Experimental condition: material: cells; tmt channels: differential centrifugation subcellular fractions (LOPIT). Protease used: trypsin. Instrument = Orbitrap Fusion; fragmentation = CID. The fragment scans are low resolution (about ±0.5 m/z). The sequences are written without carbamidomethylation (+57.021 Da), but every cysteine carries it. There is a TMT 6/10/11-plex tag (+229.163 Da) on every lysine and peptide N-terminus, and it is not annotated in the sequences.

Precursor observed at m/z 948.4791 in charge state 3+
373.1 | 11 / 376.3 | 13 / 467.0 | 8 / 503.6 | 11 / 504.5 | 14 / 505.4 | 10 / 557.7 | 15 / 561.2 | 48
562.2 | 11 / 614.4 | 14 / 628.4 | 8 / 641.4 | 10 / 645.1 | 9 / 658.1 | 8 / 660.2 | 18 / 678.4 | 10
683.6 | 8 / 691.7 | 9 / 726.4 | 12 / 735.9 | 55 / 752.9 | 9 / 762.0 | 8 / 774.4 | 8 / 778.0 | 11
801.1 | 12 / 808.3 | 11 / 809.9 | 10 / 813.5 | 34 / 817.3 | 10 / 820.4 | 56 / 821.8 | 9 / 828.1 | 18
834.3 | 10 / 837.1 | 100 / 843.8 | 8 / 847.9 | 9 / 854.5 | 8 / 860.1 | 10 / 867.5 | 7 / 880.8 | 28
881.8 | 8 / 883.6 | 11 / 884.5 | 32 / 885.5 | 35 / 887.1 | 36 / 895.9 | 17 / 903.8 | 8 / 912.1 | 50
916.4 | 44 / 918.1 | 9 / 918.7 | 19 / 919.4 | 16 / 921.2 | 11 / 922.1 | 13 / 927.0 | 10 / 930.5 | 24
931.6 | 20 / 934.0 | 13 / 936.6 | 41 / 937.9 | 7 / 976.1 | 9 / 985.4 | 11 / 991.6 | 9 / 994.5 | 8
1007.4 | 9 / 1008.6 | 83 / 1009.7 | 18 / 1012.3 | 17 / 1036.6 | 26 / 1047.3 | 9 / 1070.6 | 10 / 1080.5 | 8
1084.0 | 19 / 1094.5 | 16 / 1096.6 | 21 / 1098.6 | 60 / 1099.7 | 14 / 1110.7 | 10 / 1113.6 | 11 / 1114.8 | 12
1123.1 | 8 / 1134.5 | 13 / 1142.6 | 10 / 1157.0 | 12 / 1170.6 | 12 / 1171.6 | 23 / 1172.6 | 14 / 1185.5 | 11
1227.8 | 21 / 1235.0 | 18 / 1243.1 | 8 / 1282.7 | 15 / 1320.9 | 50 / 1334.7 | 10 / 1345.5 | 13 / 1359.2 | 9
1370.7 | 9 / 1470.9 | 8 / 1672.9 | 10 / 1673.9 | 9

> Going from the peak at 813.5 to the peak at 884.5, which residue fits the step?
Peak-to-peak difference 71.0; matches alanine (A), residue mass 71.0.

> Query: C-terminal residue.
Lysine (K).

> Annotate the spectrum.
y1 +K = 376.3, y2 +Q = 504.5, y3 +G = 561.2, y5 +CV = 820.4, y7 +GM = 1008.6, y8 +Y = 1171.6, b5 = 813.5, b6 +A = 884.5, b7 +T = 985.4, b8 +L = 1098.6, b9 +E = 1227.8, b10 2+ +Q = 678.4, b11 +D = 1470.9, b11 2+ = 735.9, b13 +MA = 1672.9, b13 2+ = 837.1, b14 2+ +Y = 918.7, b19 2+ = 1170.6, b4-NH3 = 683.6, b6-NH3 = 867.5, b8-H2O = 1080.5, b13-H2O 2+ = 828.1, b15-H2O 2+ = 937.9, y3 iso1 = 562.2, y7 iso1 = 1009.7, b8 iso1 = 1099.7, y8 iso1 = 1172.6, b13 iso1 = 1673.9

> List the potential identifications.
QLNDIATLEQDMAYGMCVGQK (prob. 0.99)

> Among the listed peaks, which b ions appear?
b5, b6, b7, b8, b9, b10, b11, b13, b14 and b19.